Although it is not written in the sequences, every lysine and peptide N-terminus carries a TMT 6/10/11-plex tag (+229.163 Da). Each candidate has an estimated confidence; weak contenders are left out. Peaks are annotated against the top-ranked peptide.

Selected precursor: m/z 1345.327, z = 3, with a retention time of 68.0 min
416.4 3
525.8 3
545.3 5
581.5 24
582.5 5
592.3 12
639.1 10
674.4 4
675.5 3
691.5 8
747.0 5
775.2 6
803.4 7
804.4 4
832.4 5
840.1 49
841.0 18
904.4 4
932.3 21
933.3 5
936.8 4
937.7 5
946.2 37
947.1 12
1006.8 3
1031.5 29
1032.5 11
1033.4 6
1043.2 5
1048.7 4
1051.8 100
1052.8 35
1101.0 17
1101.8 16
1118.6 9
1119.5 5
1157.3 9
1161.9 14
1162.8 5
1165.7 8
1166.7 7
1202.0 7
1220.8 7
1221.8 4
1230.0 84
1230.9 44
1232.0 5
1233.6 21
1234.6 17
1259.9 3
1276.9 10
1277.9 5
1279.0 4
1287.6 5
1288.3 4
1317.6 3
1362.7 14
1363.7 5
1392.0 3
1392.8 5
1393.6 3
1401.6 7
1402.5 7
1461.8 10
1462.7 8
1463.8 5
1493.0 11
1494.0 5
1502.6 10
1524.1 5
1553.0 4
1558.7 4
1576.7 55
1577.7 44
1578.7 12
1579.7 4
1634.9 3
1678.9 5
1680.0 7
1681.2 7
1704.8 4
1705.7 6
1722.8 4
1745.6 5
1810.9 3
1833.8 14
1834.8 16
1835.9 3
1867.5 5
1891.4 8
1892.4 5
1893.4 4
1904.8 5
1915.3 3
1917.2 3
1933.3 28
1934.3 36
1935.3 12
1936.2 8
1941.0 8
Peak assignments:
m/z 592.3: y3
m/z 691.5: y4
m/z 1048.7: y5
m/z 1161.9: y6
m/z 581.5: y6 2+
m/z 1276.9: y7
m/z 639.1: y7 2+
m/z 1392.0: y8
m/z 1493.0: y9
m/z 747.0: y9 2+
m/z 1678.9: y11
m/z 840.1: y11 2+
m/z 946.2: y13 2+
m/z 1051.8: y15 2+
m/z 1101.0: y16 2+
m/z 1165.7: y17 2+
m/z 1230.0: y19 2+
m/z 1401.6: y22 2+
m/z 1502.6: y24 2+
m/z 1745.6: y28 2+
m/z 1867.5: y30 2+
m/z 416.4: b2
m/z 545.3: b3
m/z 803.4: b5
m/z 932.3: b6
m/z 1031.5: b7
m/z 1118.6: b8
m/z 1233.6: b9
m/z 1362.7: b10
m/z 1461.8: b11
m/z 1576.7: b12
m/z 1704.8: b14
m/z 1833.8: b15
m/z 1259.9: y7-NH3
m/z 1558.7: b12-H2O
m/z 804.4: b5 iso1
m/z 933.3: b6 iso1
m/z 1032.5: b7 iso1
m/z 1119.5: b8 iso1
m/z 1162.8: y6 iso1
m/z 1234.6: b9 iso1
m/z 1277.9: y7 iso1
m/z 1363.7: b10 iso1
m/z 1462.7: b11 iso1
m/z 1494.0: y9 iso1
m/z 1577.7: b12 iso1
m/z 1834.8: b15 iso1
Peptide candidates:
1. ADEEEEVSDEVDGAEVPNPDSVTDDLKVSEK: secure
Modified residues: only the fixed ones
Monoisotopic mass: 4032.9631 Da
Matched intensity: 64%
Protein match: Lysine-specific demethylase 4C (KDM4C, Q9H3R0)
Protein's organism: Homo sapiens
Precursor neutral mass: 4032.959 Da
Order not fixed by the main ion series: G13-A14, P17-N18, P19-D20, S21-V22, S29-K31

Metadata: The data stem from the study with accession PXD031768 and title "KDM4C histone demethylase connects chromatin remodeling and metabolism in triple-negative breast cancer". Organism of origin: Homo sapiens. The sample: extract: KDM4C chromatin immunoprecipitation (RIME). Enzymatic digestion was performed using trypsin. How were the spectra acquired? On LTQ Orbitrap Velos, using CID. Low-resolution MS/MS; allow 0.5 m/z on fragment masses.